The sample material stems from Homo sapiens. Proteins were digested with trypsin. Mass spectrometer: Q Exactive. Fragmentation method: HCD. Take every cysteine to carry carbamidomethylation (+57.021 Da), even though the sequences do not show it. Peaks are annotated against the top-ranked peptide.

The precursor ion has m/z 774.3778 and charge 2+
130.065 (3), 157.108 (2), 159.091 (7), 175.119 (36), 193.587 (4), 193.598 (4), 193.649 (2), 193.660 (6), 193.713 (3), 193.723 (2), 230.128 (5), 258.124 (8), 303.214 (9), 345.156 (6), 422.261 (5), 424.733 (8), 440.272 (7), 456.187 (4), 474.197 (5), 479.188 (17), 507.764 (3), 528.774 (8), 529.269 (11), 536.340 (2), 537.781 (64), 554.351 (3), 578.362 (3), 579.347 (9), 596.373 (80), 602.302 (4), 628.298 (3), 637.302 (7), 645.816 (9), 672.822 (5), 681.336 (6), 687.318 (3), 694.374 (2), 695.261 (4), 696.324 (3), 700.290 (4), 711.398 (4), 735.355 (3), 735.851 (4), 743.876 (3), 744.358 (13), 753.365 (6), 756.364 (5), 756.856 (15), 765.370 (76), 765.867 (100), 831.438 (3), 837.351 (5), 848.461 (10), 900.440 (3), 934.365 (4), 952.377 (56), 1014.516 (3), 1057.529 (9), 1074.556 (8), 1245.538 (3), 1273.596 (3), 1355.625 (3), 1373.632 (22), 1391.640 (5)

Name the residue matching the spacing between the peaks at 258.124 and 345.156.
They sit 87.032 apart, and that matches serine (S) (residue mass 87.032).

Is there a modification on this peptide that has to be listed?
No, there is none to report.

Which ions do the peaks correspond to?
175.119 is y1 +R, 303.214 is y2 +K, 596.373 is y4 +HR, 711.398 is y5 +D, 848.461 is y6 +H, 424.733 is y6²⁺, 1074.556 is y8 +PE, 537.781 is y8²⁺, 602.302 is y9²⁺ +E, 645.816 is y10²⁺ +S, 681.336 is y11²⁺ +A, 258.124 is b2 +WA, 345.156 is b3 +S, 474.197 is b4 +E, 700.290 is b6 +PE, 837.351 is b7 +H, 952.377 is b8 +D, 1245.538 is b10 +HR, 1373.632 is b11 +K, 687.318 is b11²⁺, 157.108 is y1-H2O, 578.362 is y4-H2O, 579.347 is y4-NH3, 694.374 is y5-NH3, 831.438 is y6-NH3, 1057.529 is y8-NH3, 528.774 is y8-H2O²⁺, 529.269 is y8-NH3²⁺, 1273.596 is y10-NH3, 637.302 is y10-NH3²⁺, 672.822 is y11-NH3²⁺, 456.187 is b4-H2O, 934.365 is b8-H2O, 1355.625 is b11-H2O, 230.128 is a2, 765.370 is parent-H2O²⁺, 765.867 is parent-NH3²⁺, 422.261 is int. HRK, 479.188 is int. PEHD, 159.091 is imm W

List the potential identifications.
WASEPEHDHRKR (confidence 0.98)

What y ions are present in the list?
y1, y2, y4, y5, y6, y8, y9, y10 and y11.

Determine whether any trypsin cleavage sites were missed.
Yes, 2: after R10 and K11.